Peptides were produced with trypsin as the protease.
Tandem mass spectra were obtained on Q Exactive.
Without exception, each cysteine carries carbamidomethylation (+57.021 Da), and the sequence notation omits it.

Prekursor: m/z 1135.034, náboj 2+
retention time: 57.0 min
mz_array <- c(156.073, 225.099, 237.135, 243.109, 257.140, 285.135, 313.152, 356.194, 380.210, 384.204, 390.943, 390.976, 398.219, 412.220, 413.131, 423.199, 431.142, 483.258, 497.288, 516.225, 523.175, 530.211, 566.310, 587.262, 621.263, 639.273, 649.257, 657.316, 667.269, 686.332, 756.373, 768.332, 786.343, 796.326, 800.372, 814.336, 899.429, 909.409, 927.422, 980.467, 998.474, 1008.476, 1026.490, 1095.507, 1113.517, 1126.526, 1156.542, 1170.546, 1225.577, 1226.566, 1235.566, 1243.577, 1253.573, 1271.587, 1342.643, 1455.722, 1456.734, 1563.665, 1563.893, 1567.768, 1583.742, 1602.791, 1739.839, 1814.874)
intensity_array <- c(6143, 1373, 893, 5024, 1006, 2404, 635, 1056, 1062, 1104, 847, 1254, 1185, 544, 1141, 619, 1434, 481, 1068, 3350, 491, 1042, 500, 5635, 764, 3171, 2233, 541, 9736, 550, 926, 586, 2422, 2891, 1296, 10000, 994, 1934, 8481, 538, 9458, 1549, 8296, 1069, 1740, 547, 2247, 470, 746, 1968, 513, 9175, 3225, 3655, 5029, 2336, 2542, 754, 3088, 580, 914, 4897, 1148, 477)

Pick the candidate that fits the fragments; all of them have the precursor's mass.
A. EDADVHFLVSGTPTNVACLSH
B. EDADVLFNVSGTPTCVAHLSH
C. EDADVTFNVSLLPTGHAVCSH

A
Matched b and y fragment ions: 23 for A, 5 for B and 4 for C.

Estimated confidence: 0.99
Explained peaks: y2-H2O at 225.099, internal-VH at 237.135, y2 at 243.109, internal-HF-CO at 257.140, internal-HF at 285.135, internal-PTN at 313.152, y3 at 356.194, internal-VHF at 384.204, internal-HFL at 398.219, internal-PTNV at 412.220, b4-H2O at 413.131, internal-ADVH at 423.199, b4 at 431.142, internal-PTNVA at 483.258, internal-VHFL at 497.288, y4 at 516.225, b5 at 530.211, y5 at 587.262, a6 at 639.273, b6-H2O at 649.257, b6 at 667.269, y6 at 686.332, a7 at 786.343, b7-H2O at 796.326, y7 at 800.372, b7 at 814.336, a8 at 899.429, b8-H2O at 909.409, b8 at 927.422, y9-H2O at 980.467, y9 at 998.474, b9-H2O at 1008.476, b9 at 1026.490, b10-H2O at 1095.507, b10 at 1113.517, precursor-NH3++ at 1126.526, y11 at 1156.542, b11 at 1170.546, y12-H2O at 1225.577, y12 at 1243.577, b12-H2O at 1253.573, b12 at 1271.587, y13 at 1342.643, y14 at 1455.722, y14 13C at 1456.734, b15 at 1583.742, y15 at 1602.791, y16 at 1739.839